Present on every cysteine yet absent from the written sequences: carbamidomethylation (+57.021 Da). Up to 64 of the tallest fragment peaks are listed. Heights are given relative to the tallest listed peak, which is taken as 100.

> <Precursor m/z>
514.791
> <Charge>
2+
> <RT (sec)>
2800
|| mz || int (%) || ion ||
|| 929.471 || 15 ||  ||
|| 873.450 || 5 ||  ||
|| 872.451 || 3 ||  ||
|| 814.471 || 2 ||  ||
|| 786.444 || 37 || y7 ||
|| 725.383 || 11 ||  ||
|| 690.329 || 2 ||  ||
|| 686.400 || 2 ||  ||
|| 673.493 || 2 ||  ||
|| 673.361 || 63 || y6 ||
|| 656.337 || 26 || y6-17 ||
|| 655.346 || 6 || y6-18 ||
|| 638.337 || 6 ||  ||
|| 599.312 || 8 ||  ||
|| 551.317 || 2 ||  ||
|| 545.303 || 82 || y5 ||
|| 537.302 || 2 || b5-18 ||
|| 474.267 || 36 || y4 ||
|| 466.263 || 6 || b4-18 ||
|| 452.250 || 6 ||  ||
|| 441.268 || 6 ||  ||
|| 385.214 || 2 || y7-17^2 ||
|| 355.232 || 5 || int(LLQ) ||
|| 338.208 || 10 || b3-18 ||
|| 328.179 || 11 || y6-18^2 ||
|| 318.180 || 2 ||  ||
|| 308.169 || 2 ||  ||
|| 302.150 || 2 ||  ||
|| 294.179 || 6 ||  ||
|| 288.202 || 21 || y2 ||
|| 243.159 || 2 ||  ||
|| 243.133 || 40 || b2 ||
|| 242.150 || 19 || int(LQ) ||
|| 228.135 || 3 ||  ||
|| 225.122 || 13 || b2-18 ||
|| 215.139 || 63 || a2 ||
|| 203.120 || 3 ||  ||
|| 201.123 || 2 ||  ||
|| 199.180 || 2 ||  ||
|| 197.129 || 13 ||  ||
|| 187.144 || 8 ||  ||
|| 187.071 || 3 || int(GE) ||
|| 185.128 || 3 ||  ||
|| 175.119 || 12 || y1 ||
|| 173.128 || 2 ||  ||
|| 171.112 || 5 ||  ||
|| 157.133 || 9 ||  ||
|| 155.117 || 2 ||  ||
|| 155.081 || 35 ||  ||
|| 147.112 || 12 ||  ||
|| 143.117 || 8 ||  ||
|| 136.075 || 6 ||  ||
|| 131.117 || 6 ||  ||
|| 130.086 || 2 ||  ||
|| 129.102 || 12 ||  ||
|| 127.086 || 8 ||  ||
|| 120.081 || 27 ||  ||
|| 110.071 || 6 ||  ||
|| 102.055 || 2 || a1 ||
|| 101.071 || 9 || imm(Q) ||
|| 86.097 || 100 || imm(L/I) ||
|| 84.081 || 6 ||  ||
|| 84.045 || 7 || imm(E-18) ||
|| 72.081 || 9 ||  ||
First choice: ELLQAGELR (99%)
Formula: C44H77N13O15 | Theoretical neutral mass: 1027.5662 Da | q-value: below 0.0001 | Measured neutral mass: 1027.567 Da
Likely interfering peptide: PGFSSVGTFK (2+), giving y1 at 147.11, b2 at 155.08, y2 at 294.18, b3 at 302.15, y4 at 452.25, y5 at 551.32, y7 at 725.38, y8 at 872.45, y9 at 929.47

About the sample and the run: Source species: Nasonia vitripennis. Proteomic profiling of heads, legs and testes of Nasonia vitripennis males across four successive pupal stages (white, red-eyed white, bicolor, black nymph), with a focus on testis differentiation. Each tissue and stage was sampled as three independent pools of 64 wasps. Digestion was done with trypsin. Mass spectrometer used: Q Exactive HF.